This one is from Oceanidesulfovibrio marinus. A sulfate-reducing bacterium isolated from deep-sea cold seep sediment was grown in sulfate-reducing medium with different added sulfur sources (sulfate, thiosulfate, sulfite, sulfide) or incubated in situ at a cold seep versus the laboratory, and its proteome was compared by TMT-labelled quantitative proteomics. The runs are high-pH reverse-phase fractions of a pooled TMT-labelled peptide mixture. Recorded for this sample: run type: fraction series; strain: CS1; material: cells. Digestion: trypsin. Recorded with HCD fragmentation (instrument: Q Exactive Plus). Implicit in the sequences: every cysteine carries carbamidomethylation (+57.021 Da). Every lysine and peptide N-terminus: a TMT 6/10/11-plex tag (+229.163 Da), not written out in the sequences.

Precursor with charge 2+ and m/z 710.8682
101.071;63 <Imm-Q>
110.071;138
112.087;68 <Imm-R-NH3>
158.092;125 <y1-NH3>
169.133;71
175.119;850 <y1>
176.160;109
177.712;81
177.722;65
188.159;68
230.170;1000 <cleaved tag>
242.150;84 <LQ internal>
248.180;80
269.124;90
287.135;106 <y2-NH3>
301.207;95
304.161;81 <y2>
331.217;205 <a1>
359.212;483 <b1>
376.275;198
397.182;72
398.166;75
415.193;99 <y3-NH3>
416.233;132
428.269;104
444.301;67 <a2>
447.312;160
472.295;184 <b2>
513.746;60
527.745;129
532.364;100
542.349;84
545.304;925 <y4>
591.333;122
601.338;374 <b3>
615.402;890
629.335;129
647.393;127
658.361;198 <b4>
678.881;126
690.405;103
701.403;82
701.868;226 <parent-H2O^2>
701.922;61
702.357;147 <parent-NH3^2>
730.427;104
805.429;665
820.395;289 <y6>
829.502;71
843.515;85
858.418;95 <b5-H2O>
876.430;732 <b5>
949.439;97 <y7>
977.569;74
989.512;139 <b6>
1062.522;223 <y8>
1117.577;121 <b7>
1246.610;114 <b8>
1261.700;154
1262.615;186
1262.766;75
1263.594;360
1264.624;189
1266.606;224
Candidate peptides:
1) ELEGW[Dioxidation]LQER | 0.90
Molecular formula: C59[13C]4H98N15[15N]O21
Mass error: +1.5 ppm
Share of listed intensity explained: 55%
Bonds covered: 8 of 8
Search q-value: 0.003
Source protein: Amino acid ABC transporter substrate-binding protein (DQK91_17565, A0A6P1ZCS0)
Species: Oceanidesulfovibrio marinus